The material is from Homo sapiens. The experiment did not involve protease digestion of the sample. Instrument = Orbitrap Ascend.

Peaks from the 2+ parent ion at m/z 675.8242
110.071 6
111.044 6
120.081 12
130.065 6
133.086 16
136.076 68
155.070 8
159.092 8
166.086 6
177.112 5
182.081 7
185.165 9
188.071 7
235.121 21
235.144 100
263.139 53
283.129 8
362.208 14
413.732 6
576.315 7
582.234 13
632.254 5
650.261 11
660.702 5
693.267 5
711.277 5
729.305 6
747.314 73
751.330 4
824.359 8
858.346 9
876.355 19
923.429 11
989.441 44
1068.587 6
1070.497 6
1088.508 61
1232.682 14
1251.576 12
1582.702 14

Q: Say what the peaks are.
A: imm(H) 110.071 | imm(F) 120.081 | imm(Y) 136.076 | y1 166.086 | int. PH 235.121 | a2 235.144 | b2 263.139 | b3 362.208 | int. PHSME 582.234 | y5-18 632.254 | y5 650.261 | y6-18 729.305 | y6 747.314 | y7-18 858.346 | y7 876.355 | y8 989.441 | y9-18 1070.497 | y9 1088.508 | y10 1251.576

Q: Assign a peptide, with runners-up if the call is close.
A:
1. VYVIEPHSMEF (near certain)

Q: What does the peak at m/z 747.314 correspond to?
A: m/z 747.314 represents y6, namely the last 6 residues (PHSMEF), charge 1+.

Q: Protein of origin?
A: Nuclear pore membrane glycoprotein 210 (NUP210, Q8TEM1), residues 530 to 540.

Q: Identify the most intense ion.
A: You are looking at a2 at m/z 235.144, which corresponds to the first 2 residues (VY), charge 1+, minus CO.

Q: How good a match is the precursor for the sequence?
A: m/z (calc) = 675.8236; error = +0.9 ppm.